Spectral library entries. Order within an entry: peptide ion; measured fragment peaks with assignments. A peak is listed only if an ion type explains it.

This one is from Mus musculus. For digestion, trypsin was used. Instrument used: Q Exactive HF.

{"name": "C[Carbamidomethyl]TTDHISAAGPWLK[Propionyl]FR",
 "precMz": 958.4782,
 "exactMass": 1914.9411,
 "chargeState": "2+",
 "peaks": {"175.119": [73, "y(1)"],"223.155": [76, "int(HI-CO)"],"251.150": [77, "int(HI)"],"253.094": [54, "int(DH)"],"262.084": [40, "b(2)"],"322.189": [59, "y(2)"],"354.142": [73, "int(TDH)"],"460.153": [54, "b(4)-H2O"],"478.159": [68, "b(4)"],"489.283": [48, "y(3)-NH3"],"506.310": [85, "y(3)"],"587.224": [292, "a(5)"],"597.209": [51, "b(5)-H2O"],"615.218": [440, "b(5)"],"619.387": [46, "y(4)"],"700.308": [140, "a(6)"],"710.296": [46, "b(6)-H2O"],"719.905": [41, "y(12)++"],"728.300": [213, "b(6)"],"797.316": [39, "b(7)-H2O"],"868.363": [74, "b(8)-H2O"],"886.367": [44, "b(8)"],"902.522": [148, "y(6)"],"949.471": [71, "precursor-H2O++"],"949.969": [106, "precursor-NH3++"],"1014.446": [39, "b(10)"],"1030.582": [267, "y(8)"],"1101.623": [247, "y(9)"],"1188.652": [1000, "y(10)"],"1301.727": [379, "y(11)"],"1438.771": [58, "y(12)"]}}
Confidence: fairly confident

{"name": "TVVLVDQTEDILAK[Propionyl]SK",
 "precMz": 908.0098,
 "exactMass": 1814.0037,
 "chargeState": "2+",
 "peaks": {"173.129": [563, "a(2)"],"185.164": [223, "int(VL-CO)"],"201.123": [915, "b(2)"],"213.160": [325, "int(VL)"],"234.145": [194, "y(2)"],"300.192": [1000, "b(3)"],"395.263": [138, "b(4)-H2O"],"413.275": [226, "b(4)"],"418.264": [235, "y(3)"],"489.301": [349, "y(4)"],"602.389": [237, "y(5)"],"1060.586": [253, "y(9)"],"1303.674": [471, "y(11)"],"1402.719": [169, "y(12)"]}}
Confidence: fairly confident